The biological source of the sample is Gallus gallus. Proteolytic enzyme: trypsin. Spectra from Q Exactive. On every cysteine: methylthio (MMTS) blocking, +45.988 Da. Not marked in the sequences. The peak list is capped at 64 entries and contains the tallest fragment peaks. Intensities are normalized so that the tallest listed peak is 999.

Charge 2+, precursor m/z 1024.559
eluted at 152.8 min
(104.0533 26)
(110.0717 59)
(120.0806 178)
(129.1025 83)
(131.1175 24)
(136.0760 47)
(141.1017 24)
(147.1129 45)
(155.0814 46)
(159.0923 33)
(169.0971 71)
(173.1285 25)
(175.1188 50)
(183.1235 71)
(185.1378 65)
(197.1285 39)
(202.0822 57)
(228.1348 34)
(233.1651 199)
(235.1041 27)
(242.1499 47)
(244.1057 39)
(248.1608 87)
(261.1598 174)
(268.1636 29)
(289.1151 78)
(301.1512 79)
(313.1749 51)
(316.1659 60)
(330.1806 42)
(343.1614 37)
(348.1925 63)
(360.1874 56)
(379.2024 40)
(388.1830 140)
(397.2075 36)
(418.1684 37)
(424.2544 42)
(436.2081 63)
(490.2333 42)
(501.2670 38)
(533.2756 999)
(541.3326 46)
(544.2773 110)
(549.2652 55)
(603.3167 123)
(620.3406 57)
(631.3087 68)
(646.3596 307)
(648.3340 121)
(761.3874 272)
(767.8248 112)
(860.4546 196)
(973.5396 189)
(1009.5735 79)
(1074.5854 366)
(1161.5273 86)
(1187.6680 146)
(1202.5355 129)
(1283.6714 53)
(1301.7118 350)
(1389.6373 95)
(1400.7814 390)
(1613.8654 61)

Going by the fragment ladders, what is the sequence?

The precursor sits at m/z 1024.559 with charge 2+, so the neutral mass is 2047.103 Da.

For the y series, read from the C-terminus and start from water plus a proton (19.018):
y1 147.1129: +128.0951 = K
y2 248.1608: +101.0479 = T
y3 379.2024: +131.0416 = M
y5 533.2756: +154.0732 = a mass that would fit G + P
y6 646.3596: +113.0840 = L/I
y7 761.3874: +115.0278 = D
y8 860.4546: +99.0672 = V
y9 973.5396: +113.0850 = L/I
y10 1074.5854: +101.0458 = T
y11 1187.6680: +113.0826 = L/I
y12 1301.7118: +114.0438 = N
y13 1400.7814: +99.0696 = V
From the final y ion to the whole peptide (MH+): 647.33 = a stretch of undetermined residues

b ladder, read from the N-terminal end, beginning with a proton (1.007):
b2 261.1598: +260.1525 = a mass that would fit F + L/I
b3 348.1925: +87.0327 = S
b5 549.2652: +201.0727 = a mass that would fit N + S
b6 648.3340: +99.0688 = V

These singly charged ions give only part of the sequence: [260.1525]S[201.0727]VVNLTLVDL[154.0732]MTK. L = Leu or Ile.

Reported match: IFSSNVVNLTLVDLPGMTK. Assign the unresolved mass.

- IF: calculated 260.152, observed 260.1525
- SN: calculated 201.075, observed 201.0727
- PG: calculated 154.074, observed 154.0732
Whole peptide: calculated 2047.102 Da, measured 2047.103.

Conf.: 99%
Identified fragments: y1 at 147.1129, y2 at 248.1608, y3 at 379.2024, y5 at 533.2756, y6 at 646.3596, y7 at 761.3874, y8 at 860.4546, y9 at 973.5396, y10 at 1074.5854, y11 at 1187.6680, y12 at 1301.7118, y13 at 1400.7814, b2 at 261.1598, b3 at 348.1925, b5 at 549.2652, b6 at 648.3340, y1-H2O at 129.1025, b3-H2O at 330.1806, b6-NH3 at 631.3087, a2 at 233.1651, a6 at 620.3406, int PG at 155.0814, int SN at 202.0822, int NL at 228.1348, int LPG at 268.1636, int SSN at 289.1151, int SNV at 301.1512, int SSNV at 388.1830, imm M at 104.0533, imm F at 120.0806